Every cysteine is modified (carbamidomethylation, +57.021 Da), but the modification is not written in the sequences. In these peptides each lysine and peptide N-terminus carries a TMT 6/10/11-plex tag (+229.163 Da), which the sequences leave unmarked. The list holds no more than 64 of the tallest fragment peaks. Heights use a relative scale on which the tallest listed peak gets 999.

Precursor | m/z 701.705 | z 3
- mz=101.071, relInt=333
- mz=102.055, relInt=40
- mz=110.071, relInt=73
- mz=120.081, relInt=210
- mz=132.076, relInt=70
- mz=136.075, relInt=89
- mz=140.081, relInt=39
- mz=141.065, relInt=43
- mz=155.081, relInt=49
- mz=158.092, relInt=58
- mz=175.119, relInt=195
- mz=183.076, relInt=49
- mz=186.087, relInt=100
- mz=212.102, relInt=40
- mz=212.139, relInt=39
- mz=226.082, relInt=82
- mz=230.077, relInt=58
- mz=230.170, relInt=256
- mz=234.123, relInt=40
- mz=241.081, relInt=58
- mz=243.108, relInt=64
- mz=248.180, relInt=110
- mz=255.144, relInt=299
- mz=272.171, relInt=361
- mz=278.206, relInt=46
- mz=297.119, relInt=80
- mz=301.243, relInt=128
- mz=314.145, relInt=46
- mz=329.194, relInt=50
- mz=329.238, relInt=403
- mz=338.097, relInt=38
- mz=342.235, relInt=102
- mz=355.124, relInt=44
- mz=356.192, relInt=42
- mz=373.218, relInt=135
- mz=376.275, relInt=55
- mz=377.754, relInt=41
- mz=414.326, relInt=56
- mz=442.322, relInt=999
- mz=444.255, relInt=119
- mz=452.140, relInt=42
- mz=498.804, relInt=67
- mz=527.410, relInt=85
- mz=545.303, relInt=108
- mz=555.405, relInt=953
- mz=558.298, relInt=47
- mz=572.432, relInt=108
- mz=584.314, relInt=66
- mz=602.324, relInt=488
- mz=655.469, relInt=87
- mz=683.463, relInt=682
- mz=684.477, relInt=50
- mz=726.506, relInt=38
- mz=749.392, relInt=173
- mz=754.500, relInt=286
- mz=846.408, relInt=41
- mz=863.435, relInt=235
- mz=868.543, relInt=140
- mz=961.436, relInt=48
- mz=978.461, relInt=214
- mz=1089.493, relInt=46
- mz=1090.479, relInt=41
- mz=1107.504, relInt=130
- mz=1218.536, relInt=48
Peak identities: y1 175.119, y2 272.171, y3 373.218, y4 444.255, y5 545.303, y6 602.324, y7 749.392, y8 863.435, y9 978.461, y10 1107.504, b1 329.238, b2 442.322, b3 555.405, b4 683.463, b5 754.500, b6 868.543, y1-NH3 158.092, y2-NH3 255.144, y3-NH3 356.192, y6-H2O 584.314, y8-NH3 846.408, y9-NH3 961.436, y10-H2O 1089.493, y10-NH3 1090.479, y11-NH3 1218.536, a1 301.243, a2 414.326, a3 527.410, a4 655.469, a5 726.506, AN internal 186.087, DN internal 230.077, NQ internal 243.108, QAN internal 314.145, Q immonium 101.071, E immonium 102.055, F immonium 120.081, cleaved tag 230.170
Possible identities:
1. VLIQANQEDNFGTATPR, secure, 99%
Elemental formula: C88[13C]4H148N25[15N]O30 | Theoretical neutral mass: 2102.0959 Da | Bond coverage: 16 of 16 | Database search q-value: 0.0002 | Protein match: Nuclear pore complex protein Nup107 (Nup107, Q8BH74) | Protein's organism: Mus musculus | Precursor neutral mass: 2102.093 Da | Order not fixed by the main ion series: none

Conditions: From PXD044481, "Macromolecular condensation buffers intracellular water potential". The biological material was derived from Mus musculus. Conditions of this sample: material: primary lung fibroblasts; tmt channels: control, hypoosmotic, hyperosmotic, low temperature, high temperature (duplicates) mixed in one run. The proteins had been digested by trypsin. Instrument: Q Exactive (fragmentation by HCD).